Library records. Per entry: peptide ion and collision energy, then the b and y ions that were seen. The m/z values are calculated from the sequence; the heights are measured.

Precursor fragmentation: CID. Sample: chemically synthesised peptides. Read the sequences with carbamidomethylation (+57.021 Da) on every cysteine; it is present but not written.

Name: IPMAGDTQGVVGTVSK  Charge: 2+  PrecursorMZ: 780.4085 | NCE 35
234.145 / 3 [y2]
333.213 / 4 [y3]
342.185 / 2 [b3]
413.222 / 5 [b4]
434.261 / 4 [y4]
470.243 / 3 [b5]
491.282 / 23 [y5]
585.270 / 13 [b6]
590.351 / 28 [y6]
609.820 / 1 [y13^2]
675.340 / 9 [y14^2]
686.318 / 3 [b7]
689.419 / 5 [y7]
723.867 / 100 [y15^2]
746.441 / 21 [y8]
814.376 / 5 [b8]
871.398 / 2 [b9]
874.499 / 9 [y9]
970.466 / 18 [b10]
975.547 / 28 [y10]
1069.535 / 15 [b11]
1090.574 / 11 [y11]
1126.556 / 2 [b12]
1147.595 / 39 [y12]
1218.632 / 33 [y13]
1227.604 / 2 [b13]
1326.672 / 5 [b14]
1349.673 / 18 [y14]
1413.704 / 1 [b15]
1446.726 / 2 [y15]

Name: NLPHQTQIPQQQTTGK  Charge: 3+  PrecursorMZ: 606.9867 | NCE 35
228.134 / 3 [b2]
406.230 / 2 [y4]
410.209 / 13 [b7^2]
444.233 / 100 [y8^2]
466.751 / 42 [b8^2]
500.775 / 5 [y9^2]
515.277 / 2 [b9^2]
534.288 / 1 [y5]
579.307 / 2 [b10^2]
643.336 / 2 [b11^2]
662.347 / 3 [y6]
707.365 / 3 [b12^2]
757.889 / 4 [b13^2]
790.405 / 2 [y7]
796.413 / 43 [y14^2]
808.413 / 3 [b14^2]
819.411 / 14 [b7]
887.458 / 56 [y8]
932.495 / 35 [b8]
1000.542 / 2 [y9]

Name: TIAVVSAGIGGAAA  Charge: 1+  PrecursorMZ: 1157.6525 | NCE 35
516.278 / 5 [y7]
587.315 / 5 [y8]
642.382 / 4 [b7]
674.347 / 19 [y9]
699.404 / 9 [b8]
773.415 / 5 [y10]
812.488 / 24 [b9]
869.509 / 12 [b10]
872.484 / 3 [y11]
926.531 / 20 [b11]
943.521 / 4 [y12]
997.568 / 77 [b12]
1068.605 / 100 [b13]

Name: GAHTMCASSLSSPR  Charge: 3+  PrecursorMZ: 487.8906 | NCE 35
175.119 / 3 [y1]
272.172 / 8 [y2]
280.164 / 6 [y5^2]
323.680 / 4 [y6^2]
329.625 / 2 [b6^2]
359.204 / 32 [y3]
365.144 / 11 [b7^2]
367.172 / 7 [b4]
402.714 / 3 [y8^2]
408.660 / 16 [b8^2]
446.236 / 100 [y4]
452.176 / 22 [b9^2]
498.213 / 1 [b5]
508.718 / 57 [b10^2]
548.250 / 1 [y10^2]
552.234 / 38 [b11^2]
559.320 / 22 [y5]
595.750 / 5 [b12^2]
644.276 / 1 [b13^2]
646.352 / 16 [y6]
658.244 / 6 [b6]
667.303 / 2 [y12^2]
729.281 / 8 [b7]
733.384 / 7 [y7]
816.313 / 7 [b8]
903.345 / 5 [b9]

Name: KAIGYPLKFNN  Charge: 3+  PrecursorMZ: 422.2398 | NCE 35
133.061 / 3 [y1]
267.158 / 2 [b5^2]
313.223 / 3 [b3]
315.684 / 22 [b6^2]
366.706 / 100 [y6^2]
370.245 / 16 [b4]
372.226 / 6 [b7^2]
394.172 / 5 [y3]
436.274 / 2 [b8^2]
509.808 / 2 [b9^2]
522.267 / 18 [y4]
533.308 / 72 [b5]
566.829 / 17 [b10^2]
630.361 / 2 [b6]
635.351 / 11 [y5]
732.404 / 10 [y6]
743.445 / 2 [b7]

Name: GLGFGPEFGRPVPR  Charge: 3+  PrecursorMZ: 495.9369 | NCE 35
171.113 / 4 [b2]
228.134 / 2 [b3]
375.203 / 5 [b4]
414.746 / 2 [y7^2]
432.224 / 3 [b5]
468.293 / 2 [y4]
527.793 / 8 [y9^2]
556.304 / 26 [y10^2]
629.838 / 13 [y11^2]
658.320 / 100 [b7]

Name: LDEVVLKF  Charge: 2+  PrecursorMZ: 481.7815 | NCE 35
166.086 / 69 [y1]
229.118 / 30 [b2]
294.181 / 30 [y2]
358.161 / 17 [b3]
367.726 / 4 [y6^2]
399.242 / 54 [b7^2]
407.265 / 33 [y3]
425.239 / 4 [y7^2]
457.229 / 28 [b4]
506.334 / 46 [y4]
556.298 / 37 [b5]
605.402 / 21 [y5]
669.382 / 78 [b6]
734.445 / 46 [y6]
797.477 / 100 [b7]
849.472 / 8 [y7]

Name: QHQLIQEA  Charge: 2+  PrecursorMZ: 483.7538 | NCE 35
219.098 / 16 [y2]
266.125 / 6 [b2]
310.679 / 3 [b5^2]
347.156 / 34 [y3]
374.709 / 14 [b6^2]
394.183 / 2 [b3]
419.725 / 1 [y7^2]
439.230 / 100 [b7^2]
460.240 / 15 [y4]
507.267 / 11 [b4]
573.324 / 1 [y5]
620.352 / 61 [b5]
701.383 / 3 [y6]
748.410 / 55 [b6]
877.453 / 1 [b7]

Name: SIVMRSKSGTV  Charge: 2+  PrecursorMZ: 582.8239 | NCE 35
201.123 / 24 [b2]
219.134 / 3 [y2]
246.145 / 7 [y5^2]
300.192 / 10 [b3]
337.686 / 1 [b6^2]
363.187 / 1 [y4]
431.232 / 3 [b4]
433.232 / 16 [y8^2]
445.250 / 10 [b8^2]
473.761 / 31 [b9^2]
482.766 / 100 [y9^2]
491.282 / 4 [y5]
524.284 / 40 [b10^2]
539.308 / 14 [y10^2]
587.333 / 4 [b5]
674.365 / 7 [b6]
734.416 / 14 [y7]
802.460 / 64 [b7]
865.456 / 34 [y8]
889.492 / 10 [b8]
946.514 / 19 [b9]
964.524 / 56 [y9]

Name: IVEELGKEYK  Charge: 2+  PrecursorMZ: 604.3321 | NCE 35
213.160 / 19 [b2]
310.176 / 67 [y2]
342.202 / 7 [b3]
369.213 / 2 [y6^2]
433.735 / 2 [y7^2]
439.219 / 10 [y3]
449.748 / 1 [b8^2]
471.245 / 22 [b4]
498.256 / 59 [y8^2]
531.279 / 1 [b9^2]
547.790 / 51 [y9^2]
567.314 / 9 [y4]
584.329 / 10 [b5]
624.335 / 49 [y5]
641.350 / 5 [b6]
737.419 / 32 [y6]
769.445 / 9 [b7]
866.462 / 35 [y7]
898.488 / 70 [b8]
995.504 / 100 [y8]
1061.551 / 18 [b9]
1094.573 / 6 [y9]